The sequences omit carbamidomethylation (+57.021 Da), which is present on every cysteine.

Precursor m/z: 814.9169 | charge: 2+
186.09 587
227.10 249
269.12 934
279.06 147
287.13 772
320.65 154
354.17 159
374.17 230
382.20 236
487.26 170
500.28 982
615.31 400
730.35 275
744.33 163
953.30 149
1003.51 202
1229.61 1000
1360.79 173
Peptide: GQTLPEFIQDPNAAK
How sure: very likely
Formula: C72H113N19O24
Monoisotopic mass: 1627.8206 Da
Intensity explained: 83%
Bonds covered: 6 of 14
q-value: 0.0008
Precursor neutral mass: 1627.819 Da
Order not shown by the fragments: G1-Q2, P5-E6, F7-Q9, P11-K15
Fragment matches:
186.09 587 (b2)
227.10 249 (internal PE)
269.12 934 (b3-H2O)
279.06 147 (?)
287.13 772 (b3)
320.65 154 (?)
354.17 159 (?)
374.17 230 (internal PEF)
382.20 236 (b4-H2O)
487.26 170 (internal LPEF)
500.28 982 (y5)
615.31 400 (y6)
730.35 275 (?)
744.33 163 (?)
953.30 149 (?)
1003.51 202 (y9)
1229.61 1000 (y11)
1360.79 173 (?)

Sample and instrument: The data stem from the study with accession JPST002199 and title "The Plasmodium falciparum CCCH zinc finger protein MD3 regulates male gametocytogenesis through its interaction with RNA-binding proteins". Recorded for this sample: organism: Plasmodium falciparum. Proteolytic enzyme: trypsin. The peptide ions were fragmented by HCD.